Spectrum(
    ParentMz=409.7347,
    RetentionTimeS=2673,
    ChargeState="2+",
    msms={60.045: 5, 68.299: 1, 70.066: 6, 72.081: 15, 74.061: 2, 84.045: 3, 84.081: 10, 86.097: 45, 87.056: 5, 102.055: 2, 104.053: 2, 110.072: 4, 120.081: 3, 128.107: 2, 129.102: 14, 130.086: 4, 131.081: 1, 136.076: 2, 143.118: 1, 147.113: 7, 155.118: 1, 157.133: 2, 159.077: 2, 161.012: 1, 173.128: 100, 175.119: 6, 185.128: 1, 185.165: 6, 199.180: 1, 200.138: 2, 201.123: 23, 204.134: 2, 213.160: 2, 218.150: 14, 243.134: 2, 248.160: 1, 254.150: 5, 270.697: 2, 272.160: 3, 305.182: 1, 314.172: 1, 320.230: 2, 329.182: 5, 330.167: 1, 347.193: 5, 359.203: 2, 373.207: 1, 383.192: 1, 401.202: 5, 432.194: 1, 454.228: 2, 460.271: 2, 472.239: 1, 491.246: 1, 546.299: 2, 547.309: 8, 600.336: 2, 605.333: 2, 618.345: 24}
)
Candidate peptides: {"SLASIEAK": 0.99}
Modifications: none
Molecular formula: C35H63N9O13
Calculated monoisotopic mass: 817.4545 Da
Cleavages seen: 5 of 7
Protein: Protein ITPRID2 (ITPRID2, P28290)
Residues: 665-672
Stretches of unproven order: S1-L2, S4-I5
Assigned peaks: 147.11 y1; 218.15 y2; 347.19 y3; 547.31 y5; 618.35 y6; 201.12 b2; 272.16 b3; 129.10 y1-H2O; 130.09 y1-NH3; 200.14 y2-H2O; 329.18 y3-H2O; 330.17 y3-NH3; 600.34 y6-H2O; 254.15 b3-H2O; 60.05 a1; 173.13 a2; 131.08 AS-CO internal; 157.13 LA-CO internal; 159.08 AS internal; 185.13 LA internal; 243.13 IE internal; 314.17 IEA internal; 401.20 ASIE internal; 84.05 imm. E-H2O; 84.08 imm. K-NH3; 86.10 imm. L/I; 102.06 imm. E

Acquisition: The study's record names Homo sapiens and Mus musculus. Protease for the digest: trypsin. MS/MS acquired on Q Exactive.